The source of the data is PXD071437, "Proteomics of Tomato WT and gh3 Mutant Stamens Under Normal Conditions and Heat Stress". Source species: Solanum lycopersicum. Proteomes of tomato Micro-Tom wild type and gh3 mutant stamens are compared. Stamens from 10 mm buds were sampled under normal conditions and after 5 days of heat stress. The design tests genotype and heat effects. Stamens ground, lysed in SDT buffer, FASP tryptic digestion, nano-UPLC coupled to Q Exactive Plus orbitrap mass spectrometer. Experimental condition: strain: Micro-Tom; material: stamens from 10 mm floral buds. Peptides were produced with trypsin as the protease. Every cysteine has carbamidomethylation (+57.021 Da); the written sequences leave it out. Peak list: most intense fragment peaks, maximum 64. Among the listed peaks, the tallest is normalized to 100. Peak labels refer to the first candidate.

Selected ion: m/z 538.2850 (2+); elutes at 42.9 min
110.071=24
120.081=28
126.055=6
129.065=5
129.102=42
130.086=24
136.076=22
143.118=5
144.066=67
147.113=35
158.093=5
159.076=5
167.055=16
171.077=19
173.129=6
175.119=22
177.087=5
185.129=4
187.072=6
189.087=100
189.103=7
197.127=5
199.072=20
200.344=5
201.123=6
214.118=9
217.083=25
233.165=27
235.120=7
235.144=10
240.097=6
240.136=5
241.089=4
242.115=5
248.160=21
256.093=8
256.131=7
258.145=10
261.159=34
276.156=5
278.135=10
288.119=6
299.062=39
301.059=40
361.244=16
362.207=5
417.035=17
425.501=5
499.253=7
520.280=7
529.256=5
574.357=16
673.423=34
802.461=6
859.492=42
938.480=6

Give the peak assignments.
y1 +K at 147.113, y2 +T at 248.160, y3 +L at 361.244, y5 +NV at 574.357, y6 +V at 673.423, y7 +E at 802.461, y8 +G at 859.492, b2 +DT at 217.083, y1-18 at 129.102, y1-17 at 130.086, b2-18 at 199.072, b3-18 at 256.093, a2 at 189.087, internal TGE at 288.119

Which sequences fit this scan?
DTGEVNVLTK
Posterior probability: 0.99

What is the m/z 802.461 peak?
m/z 802.461 is identified as y7, representing the last 7 residues (EVNVLTK), charge 1+.

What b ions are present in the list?
b2.